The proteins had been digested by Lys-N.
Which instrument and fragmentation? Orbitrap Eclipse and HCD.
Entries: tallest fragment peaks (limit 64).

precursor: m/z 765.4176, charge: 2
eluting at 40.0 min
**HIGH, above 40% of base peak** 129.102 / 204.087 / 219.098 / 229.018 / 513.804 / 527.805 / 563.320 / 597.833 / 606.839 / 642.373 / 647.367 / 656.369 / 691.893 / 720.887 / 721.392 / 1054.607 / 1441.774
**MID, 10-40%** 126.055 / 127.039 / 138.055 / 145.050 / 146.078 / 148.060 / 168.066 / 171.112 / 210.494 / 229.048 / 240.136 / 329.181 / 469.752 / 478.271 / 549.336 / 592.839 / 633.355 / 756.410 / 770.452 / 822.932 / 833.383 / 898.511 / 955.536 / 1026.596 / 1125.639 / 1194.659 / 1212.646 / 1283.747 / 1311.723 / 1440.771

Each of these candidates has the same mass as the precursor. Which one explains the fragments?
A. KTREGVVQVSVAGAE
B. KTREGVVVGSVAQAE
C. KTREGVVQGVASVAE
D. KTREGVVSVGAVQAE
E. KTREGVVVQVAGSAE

C

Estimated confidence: 99%
What each peak is: 148.060 [y1], 171.112 [int. VA], 219.098 [y2], 329.181 [int. ASVA], 469.752 [b9-NH3(2+)], 478.271 [b9(2+)], 527.805 [b10(2+)], 563.320 [b11(2+)], 597.833 [b12-H2O(2+)], 606.839 [b12(2+)], 647.367 [b13-H2O(2+)], 656.369 [b13(2+)], 691.893 [b14(2+)], 756.410 [precursor-H2O(2+)], 770.452 [b7], 898.511 [b8], 955.536 [b9], 1054.607 [b10], 1125.639 [b11], 1194.659 [b12-H2O], 1283.747 [a13], 1311.723 [b13]